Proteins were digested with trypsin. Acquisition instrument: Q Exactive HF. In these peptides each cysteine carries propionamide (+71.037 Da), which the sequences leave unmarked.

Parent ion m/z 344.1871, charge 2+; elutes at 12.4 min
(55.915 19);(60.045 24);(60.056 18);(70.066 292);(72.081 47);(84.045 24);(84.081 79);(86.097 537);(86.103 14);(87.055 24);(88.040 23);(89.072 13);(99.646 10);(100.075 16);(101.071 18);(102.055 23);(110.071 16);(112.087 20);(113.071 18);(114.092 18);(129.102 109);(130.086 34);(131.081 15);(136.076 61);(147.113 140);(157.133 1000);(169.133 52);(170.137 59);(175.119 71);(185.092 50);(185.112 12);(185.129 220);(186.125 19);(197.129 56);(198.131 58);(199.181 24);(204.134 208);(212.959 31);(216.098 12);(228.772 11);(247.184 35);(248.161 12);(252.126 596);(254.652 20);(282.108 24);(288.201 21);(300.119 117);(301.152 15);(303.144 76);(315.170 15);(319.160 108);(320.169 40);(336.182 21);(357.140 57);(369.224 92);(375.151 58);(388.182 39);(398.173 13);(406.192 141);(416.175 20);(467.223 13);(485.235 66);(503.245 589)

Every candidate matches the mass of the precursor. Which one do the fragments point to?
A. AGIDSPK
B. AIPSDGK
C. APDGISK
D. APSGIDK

B
Match counts for b and y ions: 1 for A, 7 for B, 1 for C and 1 for D.

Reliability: 98%
Identified fragments: imm. S at 60.045, imm. P at 70.066, imm. K-NH3 at 84.081, imm. L/I at 86.097, imm. D at 88.040, y1-H2O at 129.102, y1-NH3 at 130.086, y1 at 147.113, a2 at 157.133, internal PS at 185.092, b2 at 185.129, y2-H2O at 186.125, y2 at 204.134, y5^2+ at 252.126, internal PSD-H2O at 282.108, internal PSD at 300.119, y3-H2O at 301.152, y3 at 319.160, internal PSDG at 357.140, y4-H2O at 388.182, y4 at 406.192, y5-H2O at 485.235, y5 at 503.245